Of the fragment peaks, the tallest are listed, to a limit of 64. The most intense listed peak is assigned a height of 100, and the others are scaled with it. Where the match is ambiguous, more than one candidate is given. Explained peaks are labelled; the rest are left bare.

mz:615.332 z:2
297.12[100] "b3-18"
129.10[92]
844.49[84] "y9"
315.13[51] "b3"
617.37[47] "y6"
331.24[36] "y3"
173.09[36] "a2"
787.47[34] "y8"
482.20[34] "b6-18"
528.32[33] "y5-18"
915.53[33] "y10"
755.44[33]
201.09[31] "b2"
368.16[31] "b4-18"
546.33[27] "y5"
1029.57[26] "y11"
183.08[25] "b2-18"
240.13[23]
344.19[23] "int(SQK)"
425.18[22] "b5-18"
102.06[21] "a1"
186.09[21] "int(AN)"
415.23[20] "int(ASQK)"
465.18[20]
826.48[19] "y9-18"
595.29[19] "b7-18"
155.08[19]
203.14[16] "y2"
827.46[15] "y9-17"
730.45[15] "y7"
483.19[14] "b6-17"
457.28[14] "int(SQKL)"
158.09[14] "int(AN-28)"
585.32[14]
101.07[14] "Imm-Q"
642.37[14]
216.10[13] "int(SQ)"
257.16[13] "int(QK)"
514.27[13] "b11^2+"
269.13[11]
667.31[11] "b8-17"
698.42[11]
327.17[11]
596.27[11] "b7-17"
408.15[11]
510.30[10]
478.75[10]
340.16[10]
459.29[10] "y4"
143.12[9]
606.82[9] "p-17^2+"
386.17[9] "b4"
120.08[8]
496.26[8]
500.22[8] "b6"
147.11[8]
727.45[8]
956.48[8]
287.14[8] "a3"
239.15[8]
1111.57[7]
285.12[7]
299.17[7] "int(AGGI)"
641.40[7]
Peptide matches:
* EANAGGIASQKLA - 99%
Modified residues: none
Calculated monoisotopic mass: 1228.6412 Da
Bond coverage: 10 of 12
Specificity: one end was not made by the enzyme
Residues whose order the peaks leave open: E1-A2, L12-A13

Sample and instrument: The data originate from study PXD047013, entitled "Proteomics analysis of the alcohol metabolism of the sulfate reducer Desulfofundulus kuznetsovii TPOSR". Organism: Desulfofundulus sp. TPOSR. Sample conditions: strain: TPOSR (DSM 110707); genome: GCF_011393055.1; material: cells; treatment: methanol (20 mM) as electron donor; time: mid-exponential phase. The protease used was trypsin. Mass spectrometer Orbitrap Exploris 480, fragmentation HCD.